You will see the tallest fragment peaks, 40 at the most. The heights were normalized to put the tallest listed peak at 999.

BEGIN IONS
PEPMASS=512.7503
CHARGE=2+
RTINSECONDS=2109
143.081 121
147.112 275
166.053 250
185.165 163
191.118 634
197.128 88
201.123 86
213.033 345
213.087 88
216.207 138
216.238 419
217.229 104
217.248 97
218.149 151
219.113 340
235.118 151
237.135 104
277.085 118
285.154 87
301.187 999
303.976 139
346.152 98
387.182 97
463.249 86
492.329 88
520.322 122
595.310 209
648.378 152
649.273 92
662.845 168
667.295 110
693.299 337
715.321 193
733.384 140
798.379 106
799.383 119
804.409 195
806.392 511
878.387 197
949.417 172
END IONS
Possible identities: {"AFLDDTNTK": "98%"}
Mods: none; Elemental formula: C44H69N11O17; Theoretical neutral mass: 1023.4873 Da; Mass error: -1.2 ppm; Share of listed intensity explained: 29%; Species: Bos taurus; Order taken from the database: A1-F2, T6-T8
Peaks accounted for: 147.11: y_1, 191.12: a_2, 219.11: b_2, 463.25: y_4, 693.30: y_6, 806.39: y_7, 878.39: b_8

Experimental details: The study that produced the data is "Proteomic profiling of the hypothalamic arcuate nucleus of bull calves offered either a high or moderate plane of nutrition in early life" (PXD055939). Taxon: Bos taurus. Sample details: material: hypothalamic arcuate nucleus. The peptides result from digestion with trypsin. Mass spectrometer Q Exactive HF, fragmentation HCD.